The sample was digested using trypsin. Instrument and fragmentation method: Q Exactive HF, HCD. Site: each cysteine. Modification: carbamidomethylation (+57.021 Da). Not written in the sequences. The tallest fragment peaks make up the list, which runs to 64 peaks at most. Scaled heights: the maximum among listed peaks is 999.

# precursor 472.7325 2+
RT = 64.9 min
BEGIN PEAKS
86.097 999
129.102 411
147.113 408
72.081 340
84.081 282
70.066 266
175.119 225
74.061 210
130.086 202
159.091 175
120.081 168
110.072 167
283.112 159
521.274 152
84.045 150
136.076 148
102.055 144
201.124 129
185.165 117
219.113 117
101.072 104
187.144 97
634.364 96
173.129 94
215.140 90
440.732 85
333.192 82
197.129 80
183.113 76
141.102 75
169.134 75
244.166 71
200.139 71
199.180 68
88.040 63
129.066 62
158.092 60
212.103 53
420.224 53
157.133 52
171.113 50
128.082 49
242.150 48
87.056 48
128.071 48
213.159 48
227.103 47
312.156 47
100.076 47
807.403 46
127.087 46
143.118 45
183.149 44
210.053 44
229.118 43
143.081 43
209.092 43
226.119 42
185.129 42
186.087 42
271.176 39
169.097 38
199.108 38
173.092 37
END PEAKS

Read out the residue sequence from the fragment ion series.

Given a precursor m/z of 472.7325 and a charge of 2+, the neutral mass equals 943.450 Da.

y series, C-terminal end first, starting from the mass of water plus a proton (19.018):
y1 147.113: +128.095 = K
y2 333.192: +186.079 = W
y3 420.224: +87.032 = S
y4 521.274: +101.050 = T
y5 634.364: +113.090 = L/I
What is left from the last y ion to MH+: 310.09 = a gap that could be M(+15.99) + Y

Result: <310.09>LTSWK, incomplete where a mass is shown. Any L could be I.

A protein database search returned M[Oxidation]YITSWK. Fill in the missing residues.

310.09: M[Oxidation]Y, 310.099 by calculation
The peptide's calculated mass is 943.447 Da.

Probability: 99%
What each peak is: 74.061: imm. T; 84.081: imm. K-NH3; 86.097: imm. L/I; 129.102: y1-H2O; 130.086: y1-NH3; 136.076: imm. Y; 147.113: y1; 159.091: imm. W; 283.112: a2; 333.192: y2; 420.224: y3; 440.732: parent-CH4SO++; 521.274: y4; 634.364: y5